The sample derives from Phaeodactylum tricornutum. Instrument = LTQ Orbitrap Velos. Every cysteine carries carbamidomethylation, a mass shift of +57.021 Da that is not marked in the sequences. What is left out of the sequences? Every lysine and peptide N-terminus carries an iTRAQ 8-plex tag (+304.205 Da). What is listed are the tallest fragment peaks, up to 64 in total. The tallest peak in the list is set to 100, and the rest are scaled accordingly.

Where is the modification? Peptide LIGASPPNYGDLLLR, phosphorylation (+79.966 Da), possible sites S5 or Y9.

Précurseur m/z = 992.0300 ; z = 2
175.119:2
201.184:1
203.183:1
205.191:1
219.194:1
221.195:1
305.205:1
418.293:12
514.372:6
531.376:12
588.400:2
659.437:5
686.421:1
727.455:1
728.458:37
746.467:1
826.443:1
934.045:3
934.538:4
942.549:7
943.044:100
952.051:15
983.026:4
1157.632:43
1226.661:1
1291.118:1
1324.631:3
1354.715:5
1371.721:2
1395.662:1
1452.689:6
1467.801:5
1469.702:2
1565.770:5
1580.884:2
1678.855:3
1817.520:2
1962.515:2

There is a fit between b5+ at 826.443 and y10+ at 1157.632 and S5, and none between b5+ at 826.443 and y10+ at 1157.632 and Y9. The site turns out to be S5: LIGAS(ph)PPNYGDLLLR.

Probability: 99%
Fragment annotation: 175.119 y1+, 418.293 b1+, 514.372 y4+, 531.376 b2+, 588.400 b3+, 659.437 b4+, 686.421 y6+, 728.458 b5-H3PO4+, 826.443 b5+, 943.044 prec-H3PO4++, 983.026 prec-H2O++, 1157.632 y10+, 1226.661 y11-H3PO4+, 1324.631 y11+, 1371.721 b11-H3PO4+, 1395.662 y12+, 1452.689 y13+, 1467.801 y14-H3PO4+, 1469.702 b11+, 1565.770 y14+, 1678.855 b13-NH3+